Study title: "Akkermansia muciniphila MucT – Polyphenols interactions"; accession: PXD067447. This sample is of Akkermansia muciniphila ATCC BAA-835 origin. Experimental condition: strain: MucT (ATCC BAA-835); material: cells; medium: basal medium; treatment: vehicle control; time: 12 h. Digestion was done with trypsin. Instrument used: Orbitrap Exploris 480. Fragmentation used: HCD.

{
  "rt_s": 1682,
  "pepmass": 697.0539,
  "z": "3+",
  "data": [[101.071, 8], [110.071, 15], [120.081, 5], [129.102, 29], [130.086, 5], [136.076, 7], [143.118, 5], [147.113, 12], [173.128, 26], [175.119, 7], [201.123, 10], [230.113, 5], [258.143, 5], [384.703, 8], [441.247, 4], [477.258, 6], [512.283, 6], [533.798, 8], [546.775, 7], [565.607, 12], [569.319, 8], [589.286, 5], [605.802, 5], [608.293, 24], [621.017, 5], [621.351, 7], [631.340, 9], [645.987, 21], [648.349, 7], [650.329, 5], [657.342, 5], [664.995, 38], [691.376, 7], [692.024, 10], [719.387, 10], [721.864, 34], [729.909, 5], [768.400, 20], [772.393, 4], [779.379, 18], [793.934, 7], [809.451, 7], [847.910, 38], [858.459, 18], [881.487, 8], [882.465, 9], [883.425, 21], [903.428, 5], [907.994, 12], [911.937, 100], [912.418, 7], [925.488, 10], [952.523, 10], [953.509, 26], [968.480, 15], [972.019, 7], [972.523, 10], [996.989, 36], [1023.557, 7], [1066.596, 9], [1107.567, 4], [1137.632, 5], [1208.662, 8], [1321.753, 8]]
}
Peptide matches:
- VELRPVDSGLAALHQEVQK (0.99)
Modifications: none
Monoisotopic mass: 2088.1328 Da
Mass error: +3.4 ppm
Share of listed intensity explained: 39%
Backbone bonds with an ion: 12 of 18
From protein: Uncharacterized protein (Amuc_1704, B2UMG6)
Location: 114-132
Species: Akkermansia muciniphila
Labelled peaks: {"Imm-Q": 101.071, "Imm-H": 110.071, "y1-H2O": 129.102, "y1-NH3": 130.086, "y1": 147.113, "a2": 201.123, "y2-NH3": 258.143, "y6++": 384.703, "y7++": 441.247, "b9++": 477.258, "y9++": 512.283, "b10++": 533.798, "b11++": 569.319, "y17+++": 621.017, "y17+++ isotope": 621.351, "y5": 631.340, "precursor-NH3+++": 691.376, "b14++": 729.909, "y6": 768.400, "b15++": 793.934, "b7": 809.451, "b16++": 858.459, "y7": 881.487, "b17++": 907.994, "y8": 952.523, "b9": 953.509, "b18++": 972.019, "b18++ isotope": 972.523, "y9": 1023.557, "b10": 1066.596, "b11": 1137.632, "b12": 1208.662, "b13": 1321.753}